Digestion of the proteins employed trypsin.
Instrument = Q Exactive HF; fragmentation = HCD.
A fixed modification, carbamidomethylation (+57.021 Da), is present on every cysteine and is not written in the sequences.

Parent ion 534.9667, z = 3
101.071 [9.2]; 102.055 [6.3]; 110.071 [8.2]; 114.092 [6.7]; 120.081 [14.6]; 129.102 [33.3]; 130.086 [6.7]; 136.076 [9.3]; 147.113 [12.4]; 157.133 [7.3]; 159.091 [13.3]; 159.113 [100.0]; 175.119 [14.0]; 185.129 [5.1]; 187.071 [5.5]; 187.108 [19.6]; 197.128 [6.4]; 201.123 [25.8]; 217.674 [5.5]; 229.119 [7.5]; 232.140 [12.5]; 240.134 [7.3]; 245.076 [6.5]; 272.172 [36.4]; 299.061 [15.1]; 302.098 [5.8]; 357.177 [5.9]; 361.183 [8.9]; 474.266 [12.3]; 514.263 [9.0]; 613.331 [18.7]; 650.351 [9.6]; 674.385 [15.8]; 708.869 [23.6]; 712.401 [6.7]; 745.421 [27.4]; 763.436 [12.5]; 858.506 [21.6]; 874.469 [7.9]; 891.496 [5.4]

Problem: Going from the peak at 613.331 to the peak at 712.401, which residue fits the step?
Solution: The spacing comes out at 99.070. That corresponds to valine (V), residue mass 99.068.

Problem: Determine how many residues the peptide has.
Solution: It has 13 residues.

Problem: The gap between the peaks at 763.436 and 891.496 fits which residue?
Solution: Gap 128.060: glutamine (Q), residue mass 128.059.

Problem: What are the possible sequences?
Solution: KQQEVVQIDQFLK
Match confidence: very strong, 99%

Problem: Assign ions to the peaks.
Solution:
- 101.071: imm(Q)
- 102.055: imm(E)
- 120.081: b2-H2O^2+
- 129.102: y1-H2O
- 130.086: y1-NH3
- 147.113: y1
- 240.134: b2-NH3
- 357.177: internal QEV
- 514.263: b4
- 613.331: b5
- 650.351: y5
- 712.401: b6
- 745.421: y6-H2O
- 763.436: y6
- 874.469: y7-NH3
- 891.496: y7
Likely co-fragmented peptide: SVGEDEKLASLLEGR (3+, m/z 534.95): y1 175.119, b2 187.108, y2 232.140, y3 361.183, y4 474.266, y6 674.385, y8 858.506